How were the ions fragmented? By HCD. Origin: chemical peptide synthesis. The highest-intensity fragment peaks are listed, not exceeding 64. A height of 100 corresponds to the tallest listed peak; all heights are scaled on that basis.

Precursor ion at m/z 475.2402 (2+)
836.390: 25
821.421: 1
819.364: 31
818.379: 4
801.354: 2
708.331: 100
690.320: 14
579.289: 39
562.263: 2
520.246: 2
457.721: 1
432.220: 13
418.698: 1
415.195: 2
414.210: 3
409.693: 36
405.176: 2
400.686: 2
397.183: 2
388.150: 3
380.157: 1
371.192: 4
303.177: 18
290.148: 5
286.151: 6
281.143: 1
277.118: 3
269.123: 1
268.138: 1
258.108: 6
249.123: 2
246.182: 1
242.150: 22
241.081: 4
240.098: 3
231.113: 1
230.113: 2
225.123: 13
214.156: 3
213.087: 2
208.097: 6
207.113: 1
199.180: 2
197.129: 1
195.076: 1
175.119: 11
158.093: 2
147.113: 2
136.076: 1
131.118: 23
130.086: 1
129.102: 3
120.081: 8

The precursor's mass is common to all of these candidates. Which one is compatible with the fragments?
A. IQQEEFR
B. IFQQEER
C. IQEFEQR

IQEFEQR (C).

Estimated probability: 99%
Peak labels: immonium F at 120.081 | y1-NH3 at 158.093 | y1 at 175.119 | a2 at 214.156 | b2-NH3 at 225.123 | int QE-CO at 230.113 | int QE-H2O at 240.098 | b2 at 242.150 | int EF-CO at 249.123 | int QE at 258.108 | int EF at 277.118 | y4-H2O++ at 281.143 | y2-NH3 at 286.151 | y4++ at 290.148 | y2 at 303.177 | b3 at 371.192 | int QEF at 405.176 | y6-H2O++ at 409.693 | y3-H2O at 414.210 | y3-NH3 at 415.195 | y6++ at 418.698 | y3 at 432.220 | y4-NH3 at 562.263 | y4 at 579.289 | y5-H2O at 690.320 | y5 at 708.331 | y6-H2O at 818.379 | y6-NH3 at 819.364 | y6 at 836.390